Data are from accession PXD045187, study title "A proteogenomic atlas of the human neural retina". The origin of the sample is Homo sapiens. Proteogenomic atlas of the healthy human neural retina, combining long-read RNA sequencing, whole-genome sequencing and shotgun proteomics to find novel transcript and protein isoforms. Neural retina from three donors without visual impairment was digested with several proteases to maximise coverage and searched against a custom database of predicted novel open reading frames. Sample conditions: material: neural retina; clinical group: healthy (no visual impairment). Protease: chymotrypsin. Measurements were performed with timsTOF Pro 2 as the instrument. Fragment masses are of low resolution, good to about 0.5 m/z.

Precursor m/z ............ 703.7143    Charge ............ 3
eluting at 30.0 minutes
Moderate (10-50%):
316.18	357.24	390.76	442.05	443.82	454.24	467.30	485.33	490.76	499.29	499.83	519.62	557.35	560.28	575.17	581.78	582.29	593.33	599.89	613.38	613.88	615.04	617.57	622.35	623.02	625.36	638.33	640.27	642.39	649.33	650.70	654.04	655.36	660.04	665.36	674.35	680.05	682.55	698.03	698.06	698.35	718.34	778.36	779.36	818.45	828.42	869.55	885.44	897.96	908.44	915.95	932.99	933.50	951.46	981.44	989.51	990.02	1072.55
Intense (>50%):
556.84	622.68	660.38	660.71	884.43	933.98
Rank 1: IKAKLDSLQDIGMDHQALL - 0.99
PTMs: none | Monoisotopic mass: 2108.1300 Da | Precursor mass error: -4.2 ppm | Intensity explained: 30% | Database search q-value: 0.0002 | From protein: Nucleobindin-2 (NUCB2, P80303) | Position in protein: 118-136 | Organism: Homo sapiens | Observed mass: 2108.121 Da
Fragment assignments:
316.18	y3
884.43	y8
778.36	y14^2+
869.55	b8
613.38	b11^2+
932.99	b17^2+
622.68	b17^3+
990.02	b18^2+
499.29	y9^2+ or b9^2+
556.84	y10^2+ or b10^2+
698.03	parent-H2O^3+
885.44	y8 13C